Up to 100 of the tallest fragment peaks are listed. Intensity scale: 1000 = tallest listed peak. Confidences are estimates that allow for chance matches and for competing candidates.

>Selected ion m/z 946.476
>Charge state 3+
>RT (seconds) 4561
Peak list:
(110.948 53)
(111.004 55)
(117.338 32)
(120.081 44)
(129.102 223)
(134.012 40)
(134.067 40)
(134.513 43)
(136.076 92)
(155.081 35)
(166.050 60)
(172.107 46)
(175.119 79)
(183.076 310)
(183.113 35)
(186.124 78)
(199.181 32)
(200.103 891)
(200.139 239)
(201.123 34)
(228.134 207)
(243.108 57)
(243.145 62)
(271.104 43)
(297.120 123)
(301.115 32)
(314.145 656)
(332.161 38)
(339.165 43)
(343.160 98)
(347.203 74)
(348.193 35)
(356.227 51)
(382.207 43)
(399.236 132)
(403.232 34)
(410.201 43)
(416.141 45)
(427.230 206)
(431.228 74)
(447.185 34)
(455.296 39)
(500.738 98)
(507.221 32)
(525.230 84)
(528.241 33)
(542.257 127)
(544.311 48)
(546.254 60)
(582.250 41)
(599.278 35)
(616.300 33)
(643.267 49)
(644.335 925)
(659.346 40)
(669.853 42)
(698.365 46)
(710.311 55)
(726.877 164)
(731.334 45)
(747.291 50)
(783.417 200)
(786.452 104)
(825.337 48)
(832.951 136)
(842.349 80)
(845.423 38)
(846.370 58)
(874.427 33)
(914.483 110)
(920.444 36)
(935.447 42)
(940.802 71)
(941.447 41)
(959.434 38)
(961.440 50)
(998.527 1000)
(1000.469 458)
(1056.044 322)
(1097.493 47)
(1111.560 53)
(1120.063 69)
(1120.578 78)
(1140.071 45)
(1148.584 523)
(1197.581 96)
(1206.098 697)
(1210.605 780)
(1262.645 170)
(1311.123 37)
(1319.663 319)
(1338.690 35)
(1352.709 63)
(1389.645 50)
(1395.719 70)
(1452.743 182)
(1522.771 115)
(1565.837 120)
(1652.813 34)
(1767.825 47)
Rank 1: AQNLDGQDPAYVLGGKPLPGSDPAEATR
How sure: confident
Not ruled out: none in contention
Modifications: none
Elemental formula: C122H193N35O43
Intensity explained: 83%
Backbone bonds with an ion: 18 of 27
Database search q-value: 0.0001
Observed mass: 2836.406 Da
Residues whose order the peaks leave open: A1-Q2, P9-A10, P17-L18, P19-D22, P23-E25, A26-T27
Annotation: y(1) at 175.119 | y(3) at 347.203 | y(6) at 644.335 | y(10) at 1000.469 | y(10) 2+ at 500.738 | y(12) at 1210.605 | y(13) at 1338.690 | y(13) 2+ at 669.853 | y(14) at 1395.719 | y(14) 2+ at 698.365 | y(15) at 1452.743 | y(15) 2+ at 726.877 | y(16) at 1565.837 | y(16) 2+ at 783.417 | y(17) 2+ at 832.951 | y(18) 2+ at 914.483 | y(20) 2+ at 998.527 | y(21) 2+ at 1056.044 | y(22) 2+ at 1120.063 | y(23) 2+ at 1148.584 | y(24) 2+ at 1206.098 | y(25) 2+ at 1262.645 | y(26) 2+ at 1319.663 | b(2) at 200.103 | b(3) at 314.145 | b(4) at 427.230 | b(5) at 542.257 | b(6) at 599.278 | y(22)-NH3 2+ at 1111.560 | y(23)-NH3 2+ at 1140.071 | y(24)-NH3 2+ at 1197.581 | b(2)-NH3 at 183.076 | b(3)-NH3 at 297.120 | b(4)-NH3 at 410.201 | b(5)-NH3 at 525.230 | b(6)-NH3 at 582.250 | b(7)-NH3 at 710.311 | b(8)-NH3 at 825.337 | a(2) at 172.107 | a(4) at 399.236 | precursor-NH3 3+ at 940.802 | int(PG) at 155.081 | int(GK) at 186.124 | int(NL-CO) at 200.139 | int(NL) at 228.134 | int(QN) at 243.108 | int(GGK) at 243.145 | int(DGQ) at 301.115 | int(PAY) at 332.161 | int(NLD) at 343.160 | int(LGGK) at 356.227 | int(DGQD) at 416.141 | int(PAYV) at 431.228 | int(DPAY) at 447.185 | int(PAYVL) at 544.311 | imm(Y) at 136.076

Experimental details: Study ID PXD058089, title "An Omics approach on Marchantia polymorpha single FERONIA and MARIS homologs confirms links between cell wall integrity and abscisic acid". Source species: Marchantia polymorpha. Sample conditions: run type: fraction series; material: thallus with rhizoids; pooled conditions: Tak-1, Tak-2, Mpfer-1, Mpmri-1; extract: strong cation exchange fractionation; fraction: SCX fraction 5. Proteins were digested with trypsin. The instrument in this experiment was Q Exactive Plus; ions were fragmented by HCD.